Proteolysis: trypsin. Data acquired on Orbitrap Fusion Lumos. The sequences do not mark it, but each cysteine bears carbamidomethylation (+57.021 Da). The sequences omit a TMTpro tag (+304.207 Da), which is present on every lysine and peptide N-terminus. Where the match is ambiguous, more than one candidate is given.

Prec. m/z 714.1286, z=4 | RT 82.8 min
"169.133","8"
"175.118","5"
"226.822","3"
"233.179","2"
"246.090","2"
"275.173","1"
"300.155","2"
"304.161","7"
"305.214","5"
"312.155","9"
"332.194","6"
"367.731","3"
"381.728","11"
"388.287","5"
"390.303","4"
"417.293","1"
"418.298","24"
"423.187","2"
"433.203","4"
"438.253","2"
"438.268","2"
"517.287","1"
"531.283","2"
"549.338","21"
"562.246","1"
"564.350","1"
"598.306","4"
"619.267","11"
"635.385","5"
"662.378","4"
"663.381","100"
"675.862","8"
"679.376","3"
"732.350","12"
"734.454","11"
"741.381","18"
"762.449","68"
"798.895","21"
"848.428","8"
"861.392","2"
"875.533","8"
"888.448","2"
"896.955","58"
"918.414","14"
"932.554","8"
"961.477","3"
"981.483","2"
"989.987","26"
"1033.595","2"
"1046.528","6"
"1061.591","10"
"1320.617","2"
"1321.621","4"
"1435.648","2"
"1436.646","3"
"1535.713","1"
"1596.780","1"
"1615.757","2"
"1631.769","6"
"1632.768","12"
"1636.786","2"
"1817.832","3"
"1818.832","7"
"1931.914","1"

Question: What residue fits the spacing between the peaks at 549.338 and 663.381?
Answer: The gap comes to 114.043. The residue that fits is asparagine (N), residue mass 114.043.

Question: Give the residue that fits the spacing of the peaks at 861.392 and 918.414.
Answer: The difference is 57.022, which corresponds to glycine (G), residue mass 57.021.

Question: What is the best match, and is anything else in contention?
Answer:
1. IMNVLGEPVDMKGEIGEEER (0.99)

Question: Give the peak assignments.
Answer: 175.118 y1+; 304.161 y2+; 433.203 y3+; 562.246 y4+; 619.267 y5+; 732.350 y6+; 861.392 y7+; 918.414 y8+; 675.862 y9++; 741.381 y10++; 1596.780 y11+; 798.895 y11++; 848.428 y12++; 896.955 y13++; 598.306 y13+++; 961.477 y14++; 989.987 y15++; 1046.528 y16++; 418.298 b1+; 549.338 b2+; 663.381 b3+; 762.449 b4+; 875.533 b5+; 932.554 b6+; 1061.591 b7+; 888.448 y13-NH3++; 981.483 y15-NH3++; 390.303 a1+; 635.385 a3+; 734.454 a4+; 1033.595 a7+; 246.090 internal MN; 300.155 internal LGE; 312.155 internal PVD; 564.350 internal MK; 679.376 internal DMK; 305.214 tag ion